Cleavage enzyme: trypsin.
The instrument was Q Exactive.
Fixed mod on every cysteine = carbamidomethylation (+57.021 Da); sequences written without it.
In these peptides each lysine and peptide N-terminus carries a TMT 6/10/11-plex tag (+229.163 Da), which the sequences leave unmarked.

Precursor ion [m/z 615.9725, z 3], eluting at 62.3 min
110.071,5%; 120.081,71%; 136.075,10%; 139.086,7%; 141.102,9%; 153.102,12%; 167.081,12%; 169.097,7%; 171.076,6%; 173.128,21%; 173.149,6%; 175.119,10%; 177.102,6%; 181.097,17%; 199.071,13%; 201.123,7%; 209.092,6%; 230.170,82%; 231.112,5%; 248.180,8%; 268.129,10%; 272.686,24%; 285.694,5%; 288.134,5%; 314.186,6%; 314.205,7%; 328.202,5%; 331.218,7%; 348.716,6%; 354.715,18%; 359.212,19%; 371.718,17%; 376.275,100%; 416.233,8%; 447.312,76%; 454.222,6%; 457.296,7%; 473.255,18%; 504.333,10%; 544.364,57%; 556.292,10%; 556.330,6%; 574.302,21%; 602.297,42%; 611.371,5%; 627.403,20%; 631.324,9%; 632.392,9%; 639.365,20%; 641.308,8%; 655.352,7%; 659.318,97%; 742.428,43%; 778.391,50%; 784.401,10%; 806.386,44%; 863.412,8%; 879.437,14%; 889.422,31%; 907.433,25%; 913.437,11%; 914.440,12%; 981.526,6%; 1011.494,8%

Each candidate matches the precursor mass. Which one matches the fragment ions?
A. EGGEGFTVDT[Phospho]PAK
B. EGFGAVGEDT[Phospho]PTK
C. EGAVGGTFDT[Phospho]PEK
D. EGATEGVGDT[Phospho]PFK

A, peptide EGGEGFTVDT[Phospho]PAK. How many b and y ions match? 11 for A, 3 for B, 3 for C and 3 for D.

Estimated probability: 99%
Matched peaks: 376.28 y1 | 447.31 y2 | 544.36 y3 | 272.69 y3(2+) | 359.21 b1 | 416.23 b2 | 473.26 b3 | 602.30 b4 | 659.32 b5 | 806.39 b6 | 907.43 b7 | 627.40 y4-98 | 314.21 y4-98(2+) | 742.43 y5-98 | 371.72 y5-98(2+) | 641.31 b5-18 | 889.42 b7-18 | 331.22 a1 | 574.30 a4 | 631.32 a5 | 778.39 a6 | 879.44 a7 | 141.10 int(PA-28) | 169.10 int(PA) | 173.13 int(TV-28) | 201.12 int(TV) | 120.08 immonium F | 230.17 whole tag